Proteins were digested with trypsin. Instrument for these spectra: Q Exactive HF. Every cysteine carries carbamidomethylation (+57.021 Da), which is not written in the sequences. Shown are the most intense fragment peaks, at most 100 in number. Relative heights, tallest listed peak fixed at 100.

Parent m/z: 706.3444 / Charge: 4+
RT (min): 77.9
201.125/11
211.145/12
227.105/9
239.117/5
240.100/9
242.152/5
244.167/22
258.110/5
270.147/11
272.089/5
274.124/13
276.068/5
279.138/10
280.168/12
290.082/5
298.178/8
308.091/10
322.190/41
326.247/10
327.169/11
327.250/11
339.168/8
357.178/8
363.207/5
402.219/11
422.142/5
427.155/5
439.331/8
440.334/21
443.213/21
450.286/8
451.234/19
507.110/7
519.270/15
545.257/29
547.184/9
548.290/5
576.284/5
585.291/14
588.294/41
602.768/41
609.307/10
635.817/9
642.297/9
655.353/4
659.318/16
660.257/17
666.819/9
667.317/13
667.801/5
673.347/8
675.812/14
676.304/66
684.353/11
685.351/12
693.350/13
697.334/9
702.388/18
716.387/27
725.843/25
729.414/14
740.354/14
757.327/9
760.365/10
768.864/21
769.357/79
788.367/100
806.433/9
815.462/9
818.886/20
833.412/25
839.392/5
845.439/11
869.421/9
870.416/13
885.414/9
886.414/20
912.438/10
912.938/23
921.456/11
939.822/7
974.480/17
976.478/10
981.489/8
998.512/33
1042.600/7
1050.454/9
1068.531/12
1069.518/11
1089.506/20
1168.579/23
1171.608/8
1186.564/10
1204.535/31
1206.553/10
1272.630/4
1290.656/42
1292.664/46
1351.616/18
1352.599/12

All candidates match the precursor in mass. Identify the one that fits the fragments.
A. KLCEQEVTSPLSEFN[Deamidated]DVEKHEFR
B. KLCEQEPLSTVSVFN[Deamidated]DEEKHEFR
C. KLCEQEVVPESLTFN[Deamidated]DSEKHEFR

The peptide is KLCEQEPLSTVSVFN[Deamidated]DEEKHEFR (B).

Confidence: secure, 99%
Interpreted peaks: b6 = 788.367, y12++ = 769.357, y10++ = 676.304, y4 = 588.294, y2 = 322.190, y9++ = 602.768, b8 = 998.512, y9 = 1204.535, y8++ = 545.257, y5 = 716.387, y11++ = 725.843, b10-H2O = 1168.579, y15++ = 912.938, b7++ = 443.213, y13++ = 818.886, y8 = 1089.506, y3 = 451.234, y10 = 1351.616, y7 = 974.480, b5 = 659.318, b10-NH3++ = 585.291, LC internal = 274.124, PLS-H2O internal = 280.168, b9-NH3 = 1068.531, PL internal = 211.145, LS internal = 201.125, y6 = 845.439, b3 = 402.219, y12-H2O++ = 760.365, b10 = 1186.564, y14++ = 869.421, EQ-H2O internal = 240.100, b7 = 885.414, EP internal = 227.105, CEQE internal = 547.184, b5-NH3 = 642.297, PLS internal = 298.178, b8-NH3 = 981.489, y10-NH3++ = 667.801, CE internal = 290.082, EQ internal = 258.110